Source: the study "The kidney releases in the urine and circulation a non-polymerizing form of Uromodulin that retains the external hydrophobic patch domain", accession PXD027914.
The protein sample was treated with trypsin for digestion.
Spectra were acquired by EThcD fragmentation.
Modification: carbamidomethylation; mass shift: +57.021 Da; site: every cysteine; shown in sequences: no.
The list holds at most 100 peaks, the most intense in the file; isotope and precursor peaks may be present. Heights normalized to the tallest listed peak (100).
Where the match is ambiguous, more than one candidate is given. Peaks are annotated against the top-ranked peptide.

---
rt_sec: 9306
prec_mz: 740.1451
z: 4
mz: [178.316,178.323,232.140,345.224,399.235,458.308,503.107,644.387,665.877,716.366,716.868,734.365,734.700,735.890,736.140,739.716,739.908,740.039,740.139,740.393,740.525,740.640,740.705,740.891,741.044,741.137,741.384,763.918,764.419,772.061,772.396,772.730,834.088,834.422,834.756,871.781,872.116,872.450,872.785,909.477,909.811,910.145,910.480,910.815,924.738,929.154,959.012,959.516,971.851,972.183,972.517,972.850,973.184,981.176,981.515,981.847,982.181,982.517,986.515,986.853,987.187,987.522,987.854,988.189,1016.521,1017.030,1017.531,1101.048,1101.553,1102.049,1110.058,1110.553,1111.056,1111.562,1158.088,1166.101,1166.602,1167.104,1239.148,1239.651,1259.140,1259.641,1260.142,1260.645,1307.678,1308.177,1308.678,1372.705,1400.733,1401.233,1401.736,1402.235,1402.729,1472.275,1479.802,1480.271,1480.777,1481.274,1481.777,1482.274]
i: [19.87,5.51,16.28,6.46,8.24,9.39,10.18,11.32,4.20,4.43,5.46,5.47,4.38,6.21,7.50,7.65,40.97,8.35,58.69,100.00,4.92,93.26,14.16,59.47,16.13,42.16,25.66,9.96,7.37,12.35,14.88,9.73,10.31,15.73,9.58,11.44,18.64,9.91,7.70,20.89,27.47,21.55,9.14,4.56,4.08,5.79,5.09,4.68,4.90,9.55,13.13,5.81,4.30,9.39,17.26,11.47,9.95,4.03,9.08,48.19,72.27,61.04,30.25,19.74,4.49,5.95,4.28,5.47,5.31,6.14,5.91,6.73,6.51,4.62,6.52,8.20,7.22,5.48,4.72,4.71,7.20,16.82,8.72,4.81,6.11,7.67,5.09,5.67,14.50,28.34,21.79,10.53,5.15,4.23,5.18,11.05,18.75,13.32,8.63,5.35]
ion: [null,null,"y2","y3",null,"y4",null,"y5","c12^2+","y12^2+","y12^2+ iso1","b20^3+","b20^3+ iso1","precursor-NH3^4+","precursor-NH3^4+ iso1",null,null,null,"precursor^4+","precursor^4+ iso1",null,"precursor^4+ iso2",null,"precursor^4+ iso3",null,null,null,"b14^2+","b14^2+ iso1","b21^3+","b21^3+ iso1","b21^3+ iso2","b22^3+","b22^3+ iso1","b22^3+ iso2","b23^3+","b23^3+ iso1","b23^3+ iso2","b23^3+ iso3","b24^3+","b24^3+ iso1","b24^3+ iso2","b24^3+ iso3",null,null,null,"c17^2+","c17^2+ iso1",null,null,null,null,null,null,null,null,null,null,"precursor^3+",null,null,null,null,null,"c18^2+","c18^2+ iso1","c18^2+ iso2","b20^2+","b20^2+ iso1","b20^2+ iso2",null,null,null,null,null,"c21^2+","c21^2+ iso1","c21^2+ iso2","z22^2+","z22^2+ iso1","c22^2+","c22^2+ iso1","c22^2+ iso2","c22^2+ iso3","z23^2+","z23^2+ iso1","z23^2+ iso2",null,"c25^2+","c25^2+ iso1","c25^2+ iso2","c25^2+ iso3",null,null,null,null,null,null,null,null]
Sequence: VVEHLTHVLGVENVPFEDDALWLLGR, near certain
Calculated monoisotopic mass: 2956.5447 Da | Precursor mass error: +2.2 ppm | Cleavages seen: 12 of 25 | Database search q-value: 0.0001